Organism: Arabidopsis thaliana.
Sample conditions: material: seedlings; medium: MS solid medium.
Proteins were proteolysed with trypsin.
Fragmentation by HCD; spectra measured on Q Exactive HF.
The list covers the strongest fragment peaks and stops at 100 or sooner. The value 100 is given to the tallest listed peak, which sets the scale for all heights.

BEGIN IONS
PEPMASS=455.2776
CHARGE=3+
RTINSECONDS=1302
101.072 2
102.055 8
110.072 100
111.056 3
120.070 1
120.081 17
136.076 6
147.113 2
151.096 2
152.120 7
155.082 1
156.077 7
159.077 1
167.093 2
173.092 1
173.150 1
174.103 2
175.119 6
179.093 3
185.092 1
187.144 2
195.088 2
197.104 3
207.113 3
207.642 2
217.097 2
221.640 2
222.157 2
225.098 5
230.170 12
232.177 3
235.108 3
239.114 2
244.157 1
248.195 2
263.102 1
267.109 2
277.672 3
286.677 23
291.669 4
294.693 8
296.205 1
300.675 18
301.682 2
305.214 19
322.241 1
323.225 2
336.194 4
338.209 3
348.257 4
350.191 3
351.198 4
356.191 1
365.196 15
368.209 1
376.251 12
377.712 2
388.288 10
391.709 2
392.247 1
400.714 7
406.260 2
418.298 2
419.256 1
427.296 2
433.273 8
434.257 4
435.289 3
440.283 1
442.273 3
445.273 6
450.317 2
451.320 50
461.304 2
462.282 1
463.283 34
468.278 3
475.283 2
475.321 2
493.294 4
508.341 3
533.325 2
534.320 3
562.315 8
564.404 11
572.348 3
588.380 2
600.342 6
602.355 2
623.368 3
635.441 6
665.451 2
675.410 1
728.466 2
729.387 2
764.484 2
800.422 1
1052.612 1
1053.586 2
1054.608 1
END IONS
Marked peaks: 102.055 = imm E | 110.072 = imm H | 197.104 = internal-SH-CO | 225.098 = internal-SH | 239.114 = internal-HE-CO | 267.109 = internal-HE | 291.669 = b3-H2O++ | 300.675 = b3++ | 305.214 = cleaved tag | 348.257 = a1 | 356.191 = b4-H2O++ | 365.196 = b4++ | 376.251 = b1 | 391.709 = b5-H2O++ | 400.714 = b5++ | 435.289 = a2 | 442.273 = y5-H2O++ | 445.273 = b2-H2O | 451.320 = y1 | 463.283 = b2 | 564.404 = y2 | 572.348 = a3 | 600.342 = b3 | 635.441 = y3 | 729.387 = b4 | 764.484 = y4 | 800.422 = b5
Match: [TMTpro]-ASHEAIK[TMTpro]
Est. probability: 0.99
Next best: none close
Formula: C48[13C]14H104N12[15N]4O17
Error: -0.5 ppm
Bond coverage: 6 of 6